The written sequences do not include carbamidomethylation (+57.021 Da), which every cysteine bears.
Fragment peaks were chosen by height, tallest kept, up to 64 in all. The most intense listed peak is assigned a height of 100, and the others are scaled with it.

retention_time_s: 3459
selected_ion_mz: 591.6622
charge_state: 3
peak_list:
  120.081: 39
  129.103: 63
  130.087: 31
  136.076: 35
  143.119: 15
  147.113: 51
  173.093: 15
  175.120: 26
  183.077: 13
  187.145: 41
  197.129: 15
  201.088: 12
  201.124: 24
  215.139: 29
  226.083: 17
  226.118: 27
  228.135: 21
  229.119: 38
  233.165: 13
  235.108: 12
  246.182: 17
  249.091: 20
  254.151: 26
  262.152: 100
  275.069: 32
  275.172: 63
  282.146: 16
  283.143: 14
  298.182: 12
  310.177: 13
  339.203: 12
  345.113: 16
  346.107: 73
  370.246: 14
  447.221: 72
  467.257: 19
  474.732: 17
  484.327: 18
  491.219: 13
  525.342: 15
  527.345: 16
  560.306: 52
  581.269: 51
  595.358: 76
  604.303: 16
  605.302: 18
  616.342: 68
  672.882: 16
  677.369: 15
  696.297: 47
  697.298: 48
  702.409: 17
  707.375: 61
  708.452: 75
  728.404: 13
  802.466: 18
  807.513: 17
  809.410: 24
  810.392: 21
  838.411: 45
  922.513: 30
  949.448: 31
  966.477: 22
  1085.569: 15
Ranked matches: {"KLAGPQLVQMFIGDGAK": "high"}
Modified residues: none
Formula: C80H133N21O22S
Error: -0.4 ppm
Backbone bonds with an ion: 9 of 16
Organism: Homo sapiens
Observed mass: 1771.965 Da
Order not fixed by the main ion series: K1-G4, P5-Q6, L7-V8, G13-D14, G15-A16
Peak assignments: 120.081 imm. F; 129.103 y1-H2O; 130.087 y1-NH3; 147.113 y1; 201.124 y2-NH3; 226.118 internal AGP; 275.172 y3; 283.143 internal GPQ; 298.182 b6++; 339.203 internal PQL; 370.246 b4; 447.221 y5; 474.732 y9-H2O++; 560.306 y6; 595.358 b6; 707.375 y7; 807.513 b8; 838.411 y8; 949.448 y9-NH3; 966.477 y9

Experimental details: Organism(s): Homo sapiens. The peptide ions were fragmented by HCD.